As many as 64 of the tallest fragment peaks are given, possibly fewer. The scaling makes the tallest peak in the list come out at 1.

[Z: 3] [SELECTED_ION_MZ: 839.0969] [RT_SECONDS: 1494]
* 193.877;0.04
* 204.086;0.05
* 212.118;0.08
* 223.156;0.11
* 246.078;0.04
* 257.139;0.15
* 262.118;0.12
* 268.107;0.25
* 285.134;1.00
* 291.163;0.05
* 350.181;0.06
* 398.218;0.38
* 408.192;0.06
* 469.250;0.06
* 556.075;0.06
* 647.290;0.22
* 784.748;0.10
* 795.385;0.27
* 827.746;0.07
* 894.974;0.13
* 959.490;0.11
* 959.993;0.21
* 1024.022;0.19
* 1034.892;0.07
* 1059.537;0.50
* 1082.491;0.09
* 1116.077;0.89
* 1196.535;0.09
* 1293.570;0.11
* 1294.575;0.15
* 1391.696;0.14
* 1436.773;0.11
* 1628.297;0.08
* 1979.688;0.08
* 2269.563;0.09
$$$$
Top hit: FHLAEELQRPVLSAEPC[+57.0215]VYTR (probable)
Modifications: carbamidomethylation on C17; Formula: C112H175N31O33S; Calculated mass: 2514.2689 Da; Intensity explained: 67%; Cleavages seen: 8 of 20; Observed mass: 2514.269 Da; Order not shown by the fragments: F1-H2, L7-R9, P10-L12, S13-E15, P16-R21
Labelled peaks: 257.139 a(2) | 285.134 b(2) | 398.218 b(3) | 469.250 b(4) | 795.385 y(6) | 894.974 y(15)(2+) | 959.490 y(16)(2+) | 959.993 y(16)(2+)+i | 1024.022 y(17)(2+) | 1059.537 y(18)(2+) | 1082.491 y(9) | 1116.077 y(19)(2+) | 1391.696 y(12)

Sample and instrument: Recorded for this sample: organism: Arabidopsis thaliana; strain: Columbia; material: native 2D gel piece of submerged culture medium; genotype: wild type; medium: B5 liquid medium with 1% sucrose; extract: in-gel Lys-C/trypsin digest. Protein digestion was performed with trypsin. Recorded with HCD fragmentation (instrument: Q Exactive).